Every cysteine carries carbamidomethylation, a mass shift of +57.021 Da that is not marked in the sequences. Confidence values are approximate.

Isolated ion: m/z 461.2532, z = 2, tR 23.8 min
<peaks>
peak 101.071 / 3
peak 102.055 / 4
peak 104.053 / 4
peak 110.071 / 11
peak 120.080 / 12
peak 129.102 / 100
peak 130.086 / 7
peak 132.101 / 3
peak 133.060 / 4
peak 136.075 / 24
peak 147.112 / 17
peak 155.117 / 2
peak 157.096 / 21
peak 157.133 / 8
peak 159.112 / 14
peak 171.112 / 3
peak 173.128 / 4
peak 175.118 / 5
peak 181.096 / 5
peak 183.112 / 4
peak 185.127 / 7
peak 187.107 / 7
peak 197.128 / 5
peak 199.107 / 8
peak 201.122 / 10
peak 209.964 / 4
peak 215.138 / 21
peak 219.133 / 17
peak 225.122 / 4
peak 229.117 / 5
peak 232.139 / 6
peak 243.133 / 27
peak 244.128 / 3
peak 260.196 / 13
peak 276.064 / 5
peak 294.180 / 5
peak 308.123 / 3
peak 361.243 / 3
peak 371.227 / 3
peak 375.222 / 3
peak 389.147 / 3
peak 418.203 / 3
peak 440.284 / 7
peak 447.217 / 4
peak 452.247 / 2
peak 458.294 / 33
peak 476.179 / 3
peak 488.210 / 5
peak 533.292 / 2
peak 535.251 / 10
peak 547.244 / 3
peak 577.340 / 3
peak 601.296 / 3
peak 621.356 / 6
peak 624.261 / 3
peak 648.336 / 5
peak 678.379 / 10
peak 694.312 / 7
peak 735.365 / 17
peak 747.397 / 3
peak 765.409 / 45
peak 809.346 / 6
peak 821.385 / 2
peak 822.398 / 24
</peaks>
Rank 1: GVSGYPTLK
Probability: 0.50
Lower-ranked matches: GVSGYPTIK (0.50)
The I/L forms fit the peaks equally well.
Identified fragments, assuming the first: 129.102 = a2+ | 130.086 = y1-NH3+ | 136.075 = imm. Y | 147.112 = y1+ | 157.096 = b2+ | 159.112 = internal-VS-CO | 171.112 = internal-PT-CO | 181.096 = internal-PT-H2O | 187.107 = internal-VS | 197.128 = internal-TL-H2O | 199.107 = internal-PT | 215.138 = internal-TL | 244.128 = b3+ | 260.196 = y2+ | 308.123 = internal-SGY | 361.243 = y3+ | 440.284 = y4-H2O+ | 452.247 = precursor-H2O++ | 458.294 = y4+ | 621.356 = y5+ | 678.379 = y6+ | 747.397 = y7-H2O+ | 765.409 = y7+

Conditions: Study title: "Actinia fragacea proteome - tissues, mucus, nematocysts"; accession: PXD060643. Taxon: Actinia fragacea. Proteins were digested with trypsin. Spectra were acquired by HCD fragmentation; the instrument was Q Exactive HF.